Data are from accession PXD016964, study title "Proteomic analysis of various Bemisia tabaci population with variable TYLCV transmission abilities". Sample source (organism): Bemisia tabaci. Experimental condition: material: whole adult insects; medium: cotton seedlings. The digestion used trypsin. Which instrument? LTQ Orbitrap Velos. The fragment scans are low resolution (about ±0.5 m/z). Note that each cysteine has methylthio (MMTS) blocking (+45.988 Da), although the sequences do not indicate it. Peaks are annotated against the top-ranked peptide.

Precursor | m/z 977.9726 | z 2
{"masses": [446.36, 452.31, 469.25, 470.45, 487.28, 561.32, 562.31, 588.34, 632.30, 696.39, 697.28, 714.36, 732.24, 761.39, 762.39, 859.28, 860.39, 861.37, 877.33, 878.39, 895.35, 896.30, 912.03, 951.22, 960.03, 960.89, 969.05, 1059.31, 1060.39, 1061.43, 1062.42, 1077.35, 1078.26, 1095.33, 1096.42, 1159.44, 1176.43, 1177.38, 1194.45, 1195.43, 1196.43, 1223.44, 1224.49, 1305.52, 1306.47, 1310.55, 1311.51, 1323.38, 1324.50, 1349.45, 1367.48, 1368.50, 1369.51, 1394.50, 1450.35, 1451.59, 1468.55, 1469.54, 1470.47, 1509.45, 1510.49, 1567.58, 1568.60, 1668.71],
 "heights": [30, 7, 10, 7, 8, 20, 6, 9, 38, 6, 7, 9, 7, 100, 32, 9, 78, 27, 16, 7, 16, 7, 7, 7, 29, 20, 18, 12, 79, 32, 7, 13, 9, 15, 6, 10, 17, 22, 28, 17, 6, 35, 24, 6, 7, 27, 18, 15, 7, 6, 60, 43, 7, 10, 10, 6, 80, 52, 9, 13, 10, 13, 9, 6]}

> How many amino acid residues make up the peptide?
19 residues.

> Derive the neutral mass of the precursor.
A neutral mass of 1953.931 Da follows from (m/z − 1.00728) × 2.

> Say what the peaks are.
m/z 446.36: y4
m/z 561.32: y5 +D
m/z 632.30: y6 +A
m/z 761.39: y7 +E
m/z 860.39: y8 +V
m/z 1060.39: y10 +SL
m/z 1223.44: y11 +Y
m/z 1310.55: y12 +S
m/z 1367.48: y13 +G
m/z 1468.55: y14 +T
m/z 1567.58: y15 +V
m/z 1668.71: y16 +T
m/z 588.34: b6
m/z 732.24: b8 +GS
m/z 895.35: b9 +Y
m/z 1095.33: b11 +SL
m/z 1194.45: b12 +V
m/z 1323.38: b13 +E
m/z 1394.50: b14 +A
m/z 1509.45: b15 +D
m/z 1349.45: y13-H2O
m/z 912.03: y18-H2O++
m/z 469.25: b5-H2O
m/z 714.36: b8-H2O
m/z 877.33: b9-H2O
m/z 1077.35: b11-H2O
m/z 1176.43: b12-H2O
m/z 1177.38: b12-NH3
m/z 1305.52: b13-H2O
m/z 1306.47: b13-NH3
m/z 969.05: prec-H2O++
m/z 562.31: y5 iso1
m/z 762.39: y7 iso1
m/z 861.37: y8 iso1
m/z 896.30: b9 iso1
m/z 1061.43: y10 iso1
m/z 1078.26: b11-H2O iso1
m/z 1096.42: b11 iso1
m/z 1195.43: b12 iso1
m/z 1224.49: y11 iso1
m/z 1311.51: y12 iso1
m/z 1324.50: b13 iso1
m/z 1368.50: y13 iso1
m/z 1469.54: y14 iso1
m/z 1510.49: b15 iso1
m/z 1568.60: y15 iso1

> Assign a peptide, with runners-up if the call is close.
1. NGDTVTGSYSLVEADGTLR | 99%

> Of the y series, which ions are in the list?
y4, y5, y6, y7, y8, y10, y11, y12, y13, y14, y15 and y16.

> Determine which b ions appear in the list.
b6, b8, b9, b11, b12, b13, b14 and b15.

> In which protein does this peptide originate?
Cuticle protein (BEMITA_LOCUS4226, A0A9P0EYZ4), residues 98 to 116.